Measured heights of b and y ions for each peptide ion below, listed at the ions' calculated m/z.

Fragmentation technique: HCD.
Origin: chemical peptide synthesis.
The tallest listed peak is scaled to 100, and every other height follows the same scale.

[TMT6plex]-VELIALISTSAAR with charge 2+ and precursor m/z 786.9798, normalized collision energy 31
175.119 41 y1
329.239 100 b1
458.281 83 b2
571.365 70 b3
592.305 27 y6
684.449 79 b4
705.389 33 y7
755.486 74 b5
818.473 37 y8
868.570 70 b6
889.510 92 y9
981.655 39 b7
1002.594 58 y10
1115.678 51 y11
1244.721 69 y12

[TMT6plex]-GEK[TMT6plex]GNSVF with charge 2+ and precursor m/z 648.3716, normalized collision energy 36
166.086 2 y1
287.192 4 b1
415.760 5 b4++
416.234 9 b2
472.782 35 b5++
516.298 100 b6++
565.832 56 b7++
830.514 2 b4
880.509 9 y6
944.557 7 b5
1009.552 3 y7
1031.589 3 b6

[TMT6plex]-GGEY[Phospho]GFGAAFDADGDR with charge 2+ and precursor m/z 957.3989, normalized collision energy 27
175.119 34 y1
287.192 7 b1
344.213 7 b2
347.167 100 y3
462.194 7 y4
473.256 13 b3
533.231 72 y5
648.258 7 y6
716.285 5 b4
773.307 4 b5
795.327 7 y7
866.364 7 y8
920.375 10 b6
937.401 5 y9
977.397 3 b7
994.422 8 y10
1048.434 8 b8
1119.471 10 b9
1198.512 3 y12
1266.539 7 b10
1381.566 38 b11
1441.542 4 y13
1452.603 6 b12
1567.630 37 b13
1627.606 3 y15
1739.679 11 b15

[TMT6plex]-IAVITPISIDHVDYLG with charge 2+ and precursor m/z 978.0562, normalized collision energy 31
343.254 14 b1
414.291 15 b2
513.360 28 b3
626.444 27 b4
695.419 59 b11++
703.341 6 y6
727.492 32 b5
744.953 30 b12++
802.466 100 b13++
818.368 4 y7
883.998 53 b14++
937.628 11 b7
940.540 27 b15++
1018.484 2 y9
1024.660 8 b8
1137.745 4 b9
1228.621 4 y11
1252.771 29 b10

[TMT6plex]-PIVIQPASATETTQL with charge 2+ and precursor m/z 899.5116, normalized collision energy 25
260.160 23 y2
361.208 12 y3
462.256 8 y4
539.375 14 b3
652.460 26 b4
780.518 100 b5
948.608 24 b7
1018.505 13 y10
1035.640 18 b8
1106.677 18 b9
1207.725 13 b10
1336.767 18 b11
1437.815 12 b12
1538.863 7 b13

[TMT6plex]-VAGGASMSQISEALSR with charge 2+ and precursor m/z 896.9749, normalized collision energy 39
175.119 48 y1
262.151 12 y2
329.239 100 b1
375.235 9 y3
400.276 43 b2
446.272 48 y4
457.297 16 b3
514.319 21 b4
575.315 7 y5
585.356 21 b5
662.347 11 y6
672.388 32 b6
775.431 11 y7
803.428 17 b7
890.460 13 b8
903.489 4 y8
990.521 13 y9
1018.519 18 b9
1121.562 5 y10
1131.603 5 b10
1208.594 6 y11
1218.635 3 b11
1279.631 3 y12
1336.653 5 y13
1347.678 3 b12
1393.674 15 y14
1418.715 2 b13
1464.711 27 y15

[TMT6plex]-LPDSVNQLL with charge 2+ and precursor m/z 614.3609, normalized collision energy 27
132.102 7 y1
245.186 34 y2
343.254 22 b1
373.245 2 y3
487.287 5 y4
555.334 16 b3
642.366 58 b4
741.434 100 b5
855.477 35 b6
885.468 1 y8
983.536 66 b7
1096.620 3 b8

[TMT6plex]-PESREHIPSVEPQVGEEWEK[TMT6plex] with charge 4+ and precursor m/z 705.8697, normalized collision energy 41
376.276 100 y1
456.266 7 b2
475.245 7 y5++
483.254 34 b6++
505.318 86 y2
539.796 33 b7++
588.322 8 b8++
631.838 36 b9++
681.372 40 b10++
691.398 49 y3
745.894 93 b11++
794.420 17 b12++
820.440 22 y4
858.449 21 b13++
949.483 14 y5
965.500 11 b6
1006.504 14 y6
1078.584 11 b7

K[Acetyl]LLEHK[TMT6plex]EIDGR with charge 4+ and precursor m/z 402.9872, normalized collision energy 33
175.119 32 y1
232.140 100 y2
284.197 16 b2
332.195 9 b5++
340.885 4 b6+++
347.167 33 y3
361.875 63 y7+++
383.899 8 b7+++
397.281 11 b3
404.889 12 y8+++
442.584 40 y9+++
460.251 29 y4
473.780 86 y6++
480.279 48 y10+++
526.324 15 b4
542.309 67 y7++
589.294 46 y5
606.830 63 y8++
663.382 13 b5

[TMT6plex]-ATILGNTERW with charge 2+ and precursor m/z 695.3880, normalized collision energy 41
205.097 14 y1
301.207 56 b1
361.198 37 y2
402.255 93 b2
490.241 10 y3
515.339 100 b3
591.289 7 y4
593.343 13 b9++
628.423 63 b4
685.445 58 b5
705.331 6 y5
762.353 22 y6
799.488 42 b6
875.437 22 y7
900.535 13 b7
988.521 16 y8
1029.578 21 b8
1089.569 21 y9

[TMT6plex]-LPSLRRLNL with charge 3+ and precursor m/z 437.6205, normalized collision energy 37
132.102 10 y1
246.145 2 y2
336.219 2 y5++
343.254 100 b1
398.766 10 b5++
440.307 2 b2
484.804 22 y8++
515.330 5 y4
527.339 32 b3
533.358 8 b7++
640.423 2 b4

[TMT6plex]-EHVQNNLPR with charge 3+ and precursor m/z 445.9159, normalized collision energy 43
175.119 22 y1
248.639 19 b2++
272.172 31 y2
298.174 2 b3++
359.213 96 b1
362.203 8 b4++
385.256 8 y3
419.224 3 b5++
496.272 100 b2
499.299 12 y4
595.340 13 b3
613.342 18 y5
723.399 3 b4
741.400 12 y6
840.469 2 y7